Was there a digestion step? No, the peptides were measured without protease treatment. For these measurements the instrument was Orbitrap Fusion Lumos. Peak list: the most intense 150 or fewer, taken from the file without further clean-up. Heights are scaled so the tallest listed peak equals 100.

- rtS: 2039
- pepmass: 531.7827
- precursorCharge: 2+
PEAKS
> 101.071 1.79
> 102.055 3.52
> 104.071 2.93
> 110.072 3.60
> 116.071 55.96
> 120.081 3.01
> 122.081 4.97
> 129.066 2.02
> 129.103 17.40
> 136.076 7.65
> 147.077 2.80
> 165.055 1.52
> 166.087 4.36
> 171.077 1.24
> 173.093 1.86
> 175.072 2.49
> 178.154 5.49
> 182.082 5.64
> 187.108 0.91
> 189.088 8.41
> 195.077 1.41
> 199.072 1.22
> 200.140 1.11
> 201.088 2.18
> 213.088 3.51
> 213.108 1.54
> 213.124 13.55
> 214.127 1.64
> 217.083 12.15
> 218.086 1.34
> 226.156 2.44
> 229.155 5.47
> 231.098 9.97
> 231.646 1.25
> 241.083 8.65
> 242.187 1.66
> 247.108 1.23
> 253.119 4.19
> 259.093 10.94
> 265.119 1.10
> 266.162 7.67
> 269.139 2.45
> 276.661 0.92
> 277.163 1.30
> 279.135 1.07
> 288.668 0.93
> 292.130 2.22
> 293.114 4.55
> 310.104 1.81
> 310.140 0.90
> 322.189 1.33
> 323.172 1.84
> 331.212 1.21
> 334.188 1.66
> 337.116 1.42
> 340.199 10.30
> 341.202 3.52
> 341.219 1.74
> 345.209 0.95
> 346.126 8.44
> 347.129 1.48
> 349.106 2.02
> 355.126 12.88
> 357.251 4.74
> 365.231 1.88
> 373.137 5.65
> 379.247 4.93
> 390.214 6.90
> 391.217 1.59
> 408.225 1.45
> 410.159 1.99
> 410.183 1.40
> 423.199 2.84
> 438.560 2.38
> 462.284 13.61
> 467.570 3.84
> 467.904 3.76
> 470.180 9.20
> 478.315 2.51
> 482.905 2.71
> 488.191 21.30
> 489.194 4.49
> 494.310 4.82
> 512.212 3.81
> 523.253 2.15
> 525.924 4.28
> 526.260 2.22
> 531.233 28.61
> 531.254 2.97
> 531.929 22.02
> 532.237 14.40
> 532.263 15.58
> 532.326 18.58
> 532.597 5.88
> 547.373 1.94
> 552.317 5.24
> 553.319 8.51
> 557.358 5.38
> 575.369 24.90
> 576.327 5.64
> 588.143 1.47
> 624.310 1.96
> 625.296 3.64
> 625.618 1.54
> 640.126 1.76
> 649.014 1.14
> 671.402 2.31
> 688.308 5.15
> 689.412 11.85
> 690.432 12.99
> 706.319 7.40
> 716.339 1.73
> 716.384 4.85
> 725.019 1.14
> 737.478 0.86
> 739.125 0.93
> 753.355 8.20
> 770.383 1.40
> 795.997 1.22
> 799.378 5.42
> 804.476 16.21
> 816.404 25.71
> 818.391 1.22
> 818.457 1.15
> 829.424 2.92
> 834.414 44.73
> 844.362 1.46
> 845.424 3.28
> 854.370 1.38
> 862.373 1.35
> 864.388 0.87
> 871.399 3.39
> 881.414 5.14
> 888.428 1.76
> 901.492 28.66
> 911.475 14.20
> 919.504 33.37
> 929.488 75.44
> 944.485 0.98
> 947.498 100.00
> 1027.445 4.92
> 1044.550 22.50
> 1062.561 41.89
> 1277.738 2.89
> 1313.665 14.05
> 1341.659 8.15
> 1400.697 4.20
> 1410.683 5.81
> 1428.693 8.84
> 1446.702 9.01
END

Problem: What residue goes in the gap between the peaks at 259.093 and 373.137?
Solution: The gap amounts to 114.044; the matching residue is asparagine (N) at residue mass 114.043.

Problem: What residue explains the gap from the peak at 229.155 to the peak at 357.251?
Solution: A gap of 128.096 fits lysine (K), residue mass 128.095.

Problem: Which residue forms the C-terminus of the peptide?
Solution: Proline, symbol P.

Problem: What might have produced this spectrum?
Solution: EENPVHKIP (confident, 99%)

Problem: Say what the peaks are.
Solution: b8 = 947.50 | b8-H2O = 929.49 | y1 = 116.07 | b7 = 834.41 | parent = 1062.56 | a8 = 919.50 | b7-H2O = 816.40 | internal PVHKI = 575.37 | y7 = 804.48 | internal PVHK = 462.28 | y6 = 690.43 | b3-H2O = 355.13 | b2 = 259.09 | a2 = 231.10 | b2-H2O = 241.08 | internal HK = 266.16 | b6 = 706.32 | b3 = 373.14 | y2 = 229.16 | b6-H2O = 688.31 | internal HKI = 379.25 | y4 = 494.31 | y3 = 357.25 | H immonium = 110.07 | a1 = 102.06 | internal VHKI = 478.32 | internal VHK = 365.23 | internal KI = 242.19 | internal PVH = 334.19
Apparently also in the isolation window: SSEAHLQQY, charge 2, m/z 531.75; its peaks: b2 = 175.07 | y1 = 182.08 | y2 = 310.14 | b5 = 512.21 | b6 = 625.30 | b7 = 753.36 | b8 = 881.41 | y7 = 888.43